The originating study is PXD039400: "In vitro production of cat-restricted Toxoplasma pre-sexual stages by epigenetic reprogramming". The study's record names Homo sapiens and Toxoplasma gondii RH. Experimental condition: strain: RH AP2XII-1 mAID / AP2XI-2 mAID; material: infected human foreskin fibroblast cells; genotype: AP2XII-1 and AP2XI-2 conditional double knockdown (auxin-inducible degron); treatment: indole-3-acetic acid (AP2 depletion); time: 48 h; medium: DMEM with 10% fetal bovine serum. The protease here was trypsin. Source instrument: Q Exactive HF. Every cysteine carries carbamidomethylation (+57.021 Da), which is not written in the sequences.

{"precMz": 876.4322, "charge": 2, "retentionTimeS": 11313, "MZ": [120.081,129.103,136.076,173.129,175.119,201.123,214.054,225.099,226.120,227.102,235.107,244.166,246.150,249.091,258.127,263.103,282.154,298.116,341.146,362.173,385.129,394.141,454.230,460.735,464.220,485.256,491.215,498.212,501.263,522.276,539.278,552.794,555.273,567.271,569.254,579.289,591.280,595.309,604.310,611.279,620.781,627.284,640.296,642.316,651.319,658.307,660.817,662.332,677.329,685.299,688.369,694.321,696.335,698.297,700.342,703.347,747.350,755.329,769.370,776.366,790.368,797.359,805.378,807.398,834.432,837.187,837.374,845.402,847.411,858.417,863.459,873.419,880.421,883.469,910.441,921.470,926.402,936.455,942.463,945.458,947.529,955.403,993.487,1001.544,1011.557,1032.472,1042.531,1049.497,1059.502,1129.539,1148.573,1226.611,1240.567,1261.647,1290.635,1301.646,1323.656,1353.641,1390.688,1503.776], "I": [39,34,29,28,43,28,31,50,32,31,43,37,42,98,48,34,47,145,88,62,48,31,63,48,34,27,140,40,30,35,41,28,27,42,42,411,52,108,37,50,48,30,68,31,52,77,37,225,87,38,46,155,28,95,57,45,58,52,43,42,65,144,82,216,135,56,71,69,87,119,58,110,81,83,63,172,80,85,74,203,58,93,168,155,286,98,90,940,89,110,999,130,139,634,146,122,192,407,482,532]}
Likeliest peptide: TM[+15.9949]LEIVNQLDGFEAR [probable, 90%]
Theoretical neutral mass: 1750.8560 Da
Protein: 26S proteasome regulatory subunit 7, putative (BN1205_028150, B6KRJ2)
Location: 341-355
Species: Toxoplasma gondii
Observed mass: 1750.850 Da
Ions assigned: Imm-F (120.081); y1 (175.119); b2 (249.091); b3 (362.173); b4 (491.215); y4 (522.276); y5 (579.289); b5 (604.310); y6 (694.321); y7-NH3 (790.368); y7 (807.398); b8 (945.458); y9-NH3 (1032.472); y9 (1049.497); y10 (1148.573); y11 (1261.647); y12 (1390.688); y13 (1503.776)